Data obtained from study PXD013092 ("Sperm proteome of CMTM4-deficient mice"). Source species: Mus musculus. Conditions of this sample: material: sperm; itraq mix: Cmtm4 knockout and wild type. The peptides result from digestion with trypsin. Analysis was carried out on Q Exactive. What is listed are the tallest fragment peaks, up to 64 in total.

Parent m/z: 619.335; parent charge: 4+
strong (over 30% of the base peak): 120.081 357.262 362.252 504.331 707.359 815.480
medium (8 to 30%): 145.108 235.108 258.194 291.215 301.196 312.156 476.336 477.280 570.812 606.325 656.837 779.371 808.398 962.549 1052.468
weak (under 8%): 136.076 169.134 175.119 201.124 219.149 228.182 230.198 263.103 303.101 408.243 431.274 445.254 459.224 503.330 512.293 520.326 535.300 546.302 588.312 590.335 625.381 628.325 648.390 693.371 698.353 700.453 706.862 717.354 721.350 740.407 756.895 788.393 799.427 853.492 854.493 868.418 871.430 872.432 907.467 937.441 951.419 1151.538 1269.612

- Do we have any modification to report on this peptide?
  Yes, it has an iTRAQ 4-plex tag on the N-terminus, an iTRAQ 4-plex tag on K12, deamidation on N16 and an iTRAQ 4-plex tag on K18.

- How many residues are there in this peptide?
  It has 18 residues.

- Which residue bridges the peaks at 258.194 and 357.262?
  The observed gap, 99.068, agrees with the residue mass of valine (V), 99.068.

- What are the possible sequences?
  [+144.1021]-IVFPVDFVTGDK[+144.1021]FDEN[+0.9840]AK[+144.1021] (0.99)

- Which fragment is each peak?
  imm(F)	120.081
cleaved tag	145.108
internal VT	201.124
a1	230.198
internal DF-28	235.108
b1	258.194
internal DF	263.103
y1	291.215
internal PVD	312.156
b2	357.262
y2	362.252
internal GDK[+144.1021]	445.254
internal FPVD	459.224
a3	476.336
y3	477.280
b3	504.331
internal DK[+144.1021]F	535.300
internal TGDK[+144.1021]	546.302
y7^2+	570.812
y4-18	588.312
y4	606.325
y8^2+	628.325
y9^2+	656.837
y10-18^2+	698.353
b5	700.453
y10^2+	707.359
y5	721.350
y11^2+	756.895
b6	815.480
y6	868.418
b7	962.549

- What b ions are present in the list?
  b1, b2, b3, b5, b6 and b7.

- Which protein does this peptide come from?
  Phosphoglycerate kinase 2 (Pgk2, P09041), residues 280 to 297.

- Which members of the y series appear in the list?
  y1, y2, y3, y4, y5, y6, y7, y8, y9, y10 and y11.

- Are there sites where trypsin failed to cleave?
  No cut occurred after K12, so the count is 1.